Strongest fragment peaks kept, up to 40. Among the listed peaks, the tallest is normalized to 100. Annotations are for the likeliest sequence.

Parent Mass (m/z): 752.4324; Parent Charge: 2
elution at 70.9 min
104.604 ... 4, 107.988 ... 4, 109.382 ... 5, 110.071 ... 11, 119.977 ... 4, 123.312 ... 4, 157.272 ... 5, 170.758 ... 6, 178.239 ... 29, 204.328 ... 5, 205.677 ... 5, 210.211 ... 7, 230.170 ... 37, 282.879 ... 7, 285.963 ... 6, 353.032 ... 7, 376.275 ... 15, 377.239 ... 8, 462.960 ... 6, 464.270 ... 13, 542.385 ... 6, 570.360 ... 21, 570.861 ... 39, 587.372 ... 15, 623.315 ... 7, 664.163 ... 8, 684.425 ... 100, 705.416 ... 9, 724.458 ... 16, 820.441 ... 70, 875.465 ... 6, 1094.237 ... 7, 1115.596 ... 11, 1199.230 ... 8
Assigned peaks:
376.275  y1+ +K[+229.1629]
587.372  y3+ +PN
684.425  y4+ +P
377.239  b1+ +[+229.1629]-F
464.270  b2+ +S
705.416  b4+ +LQ
820.441  b5+ +D
230.170  whole tag
Assignment: [+229.1629]-FSLQDPPNK[+229.1629] (99%)
Molecular formula: C63[13C]8H112N14[15N]2O19 | Theoretical neutral mass: 1502.8499 Da | Precursor error: +0.2 ppm | Explained intensity: 52% | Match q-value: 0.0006 | From protein: UDP-glucose 6-dehydrogenase (UGDH, A0ABI7YGM7) | Taxon: Felis catus | Measured neutral mass: 1502.850 Da | Residues whose order the peaks leave open: L3-Q4, P7-N8

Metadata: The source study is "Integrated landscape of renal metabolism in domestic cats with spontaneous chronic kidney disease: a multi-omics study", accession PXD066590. Sample from Felis catus. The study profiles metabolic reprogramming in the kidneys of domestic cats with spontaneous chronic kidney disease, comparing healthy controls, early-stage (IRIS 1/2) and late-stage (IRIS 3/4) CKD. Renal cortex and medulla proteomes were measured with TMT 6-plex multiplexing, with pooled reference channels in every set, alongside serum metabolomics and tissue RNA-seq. The sample: material: kidney medulla. Enzymatic digestion was performed using trypsin. Instrument of acquisition: Orbitrap Fusion Lumos.